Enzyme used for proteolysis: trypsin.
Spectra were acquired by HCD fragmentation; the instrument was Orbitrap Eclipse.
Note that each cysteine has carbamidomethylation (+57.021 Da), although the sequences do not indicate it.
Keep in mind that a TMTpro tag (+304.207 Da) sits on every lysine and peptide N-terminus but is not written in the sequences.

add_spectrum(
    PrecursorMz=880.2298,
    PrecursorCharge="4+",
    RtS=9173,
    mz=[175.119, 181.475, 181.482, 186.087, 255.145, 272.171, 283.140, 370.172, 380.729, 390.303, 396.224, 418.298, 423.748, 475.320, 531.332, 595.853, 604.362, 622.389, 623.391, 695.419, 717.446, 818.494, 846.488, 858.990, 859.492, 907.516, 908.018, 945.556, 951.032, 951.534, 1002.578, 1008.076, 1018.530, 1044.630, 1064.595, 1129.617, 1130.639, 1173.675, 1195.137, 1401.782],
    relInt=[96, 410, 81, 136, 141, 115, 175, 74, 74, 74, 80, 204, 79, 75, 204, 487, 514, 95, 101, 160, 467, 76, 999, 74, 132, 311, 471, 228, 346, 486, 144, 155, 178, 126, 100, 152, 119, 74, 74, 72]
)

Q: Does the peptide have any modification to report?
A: None.

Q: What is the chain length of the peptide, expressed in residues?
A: The peptide is 29 residues long.

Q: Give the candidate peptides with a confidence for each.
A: IGELEVGQMENISPGQIIDEPIRPVNIPR
Match confidence: 0.99

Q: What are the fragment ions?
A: 175.119 is y1, 272.171 is y2, 695.419 is y6, 531.332 is y9^2, 595.853 is y10^2, 858.990 is y15^2, 907.516 is y16^2, 951.032 is y17^2, 1064.595 is y19^2, 418.298 is b1, 475.320 is b2, 604.362 is b3, 717.446 is b4, 846.488 is b5, 945.556 is b6, 1002.578 is b7, 1130.639 is b8, 255.145 is y2-NH3, 1044.630 is y9-NH3, 1173.675 is y10-NH3, 1401.782 is y12-NH3, 390.303 is a1, 818.494 is a5, 186.087 is internal GQ, 283.140 is internal PGQ, 370.172 is internal SPGQ, 396.224 is internal PGQI, 859.492 is y15^2 M+1, 908.018 is y16^2 M+1, 951.534 is y17^2 M+1

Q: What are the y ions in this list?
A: y1, y2, y6, y9, y10, y15, y16, y17 and y19.

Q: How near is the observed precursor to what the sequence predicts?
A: The calculated m/z comes out at 880.2306, for an error of -1.0 ppm.

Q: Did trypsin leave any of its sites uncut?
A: No site was missed.